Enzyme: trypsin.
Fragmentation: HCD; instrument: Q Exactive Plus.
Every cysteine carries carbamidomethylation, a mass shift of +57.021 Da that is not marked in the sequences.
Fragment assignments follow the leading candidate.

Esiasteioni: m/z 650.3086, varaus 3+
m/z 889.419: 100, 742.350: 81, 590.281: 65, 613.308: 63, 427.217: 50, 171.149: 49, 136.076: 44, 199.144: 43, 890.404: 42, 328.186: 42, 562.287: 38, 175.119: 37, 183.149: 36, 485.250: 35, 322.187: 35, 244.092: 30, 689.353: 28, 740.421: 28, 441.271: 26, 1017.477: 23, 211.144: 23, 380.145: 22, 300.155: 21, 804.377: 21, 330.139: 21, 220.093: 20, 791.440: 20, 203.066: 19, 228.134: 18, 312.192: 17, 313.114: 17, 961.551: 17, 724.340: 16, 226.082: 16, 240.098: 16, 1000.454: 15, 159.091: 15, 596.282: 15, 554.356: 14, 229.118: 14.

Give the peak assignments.
imm. Y: 136.076
y1: 175.119
a2: 183.149
b2: 211.144
int. DQ: 244.092
b3: 312.192
y2: 322.187
int. TDY: 380.145
b4: 427.217
y3: 485.250
a5: 562.287
b5: 590.281
y4-NH3: 596.282
y4: 613.308
b6: 689.353
y5-H2O: 724.340
y5: 742.350
b7: 804.377
y6: 889.419
y7-NH3: 1000.454
y7: 1017.477

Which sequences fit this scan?
PITDYVDQQFEQYFR (confidence 99%)

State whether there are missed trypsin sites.
Zero.

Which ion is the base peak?
m/z 889.419 represents y6, namely the last 6 residues (FEQYFR), charge 1+.